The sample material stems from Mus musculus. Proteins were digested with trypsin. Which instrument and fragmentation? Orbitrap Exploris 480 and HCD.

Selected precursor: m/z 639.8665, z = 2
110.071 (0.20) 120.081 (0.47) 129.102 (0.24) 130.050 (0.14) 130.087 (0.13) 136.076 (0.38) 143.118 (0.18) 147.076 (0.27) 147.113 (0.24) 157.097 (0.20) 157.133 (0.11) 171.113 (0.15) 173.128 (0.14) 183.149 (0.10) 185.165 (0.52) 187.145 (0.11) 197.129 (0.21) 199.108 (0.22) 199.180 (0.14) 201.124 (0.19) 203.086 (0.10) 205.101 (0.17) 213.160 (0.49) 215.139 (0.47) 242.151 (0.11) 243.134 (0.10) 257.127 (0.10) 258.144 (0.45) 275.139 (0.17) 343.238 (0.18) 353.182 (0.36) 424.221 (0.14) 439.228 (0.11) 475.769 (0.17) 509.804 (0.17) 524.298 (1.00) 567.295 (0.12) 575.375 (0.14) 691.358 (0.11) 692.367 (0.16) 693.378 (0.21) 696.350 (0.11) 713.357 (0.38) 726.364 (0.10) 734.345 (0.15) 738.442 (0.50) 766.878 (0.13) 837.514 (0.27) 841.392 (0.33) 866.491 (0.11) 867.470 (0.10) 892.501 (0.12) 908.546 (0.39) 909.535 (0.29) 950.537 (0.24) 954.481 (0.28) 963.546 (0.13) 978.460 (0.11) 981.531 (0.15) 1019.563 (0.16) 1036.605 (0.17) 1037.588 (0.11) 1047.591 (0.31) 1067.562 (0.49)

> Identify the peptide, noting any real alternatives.
ELQAVYTLTLK (prob. 0.90)

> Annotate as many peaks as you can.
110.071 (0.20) [none] 120.081 (0.47) [none] 129.102 (0.24) [y1-H2O] 130.050 (0.14) [none] 130.087 (0.13) [y1-NH3] 136.076 (0.38) [immonium Y] 143.118 (0.18) [none] 147.076 (0.27) [none] 147.113 (0.24) [y1] 157.097 (0.20) [none] 157.133 (0.11) [none] 171.113 (0.15) [none] 173.128 (0.14) [none] 183.149 (0.10) [none] 185.165 (0.52) [none] 187.145 (0.11) [none] 197.129 (0.21) [none] 199.108 (0.22) [none] 199.180 (0.14) [none] 201.124 (0.19) [none] 203.086 (0.10) [none] 205.101 (0.17) [none] 213.160 (0.49) [none] 215.139 (0.47) [a2] 242.151 (0.11) [none] 243.134 (0.10) [b2] 257.127 (0.10) [none] 258.144 (0.45) [none] 275.139 (0.17) [none] 343.238 (0.18) [y3-H2O] 353.182 (0.36) [b3-H2O] 424.221 (0.14) [b4-H2O] 439.228 (0.11) [none] 475.769 (0.17) [none] 509.804 (0.17) [y9-H2O^2+] 524.298 (1.00) [none] 567.295 (0.12) [none] 575.375 (0.14) [y5] 691.358 (0.11) [none] 692.367 (0.16) [none] 693.378 (0.21) [none] 696.350 (0.11) [none] 713.357 (0.38) [none] 726.364 (0.10) [none] 734.345 (0.15) [none] 738.442 (0.50) [y6] 766.878 (0.13) [none] 837.514 (0.27) [y7] 841.392 (0.33) [none] 866.491 (0.11) [none] 867.470 (0.10) [none] 892.501 (0.12) [none] 908.546 (0.39) [y8] 909.535 (0.29) [none] 950.537 (0.24) [none] 954.481 (0.28) [none] 963.546 (0.13) [none] 978.460 (0.11) [none] 981.531 (0.15) [none] 1019.563 (0.16) [none] 1036.605 (0.17) [y9] 1037.588 (0.11) [none] 1047.591 (0.31) [none] 1067.562 (0.49) [none]
Apparently also in the isolation window: IVLLDSSLEYK, charge 2, m/z 640.36; its peaks: 213.16 is b2 | 726.36 is y6 | 841.39 is y7 | 954.48 is y8 | 1067.56 is y9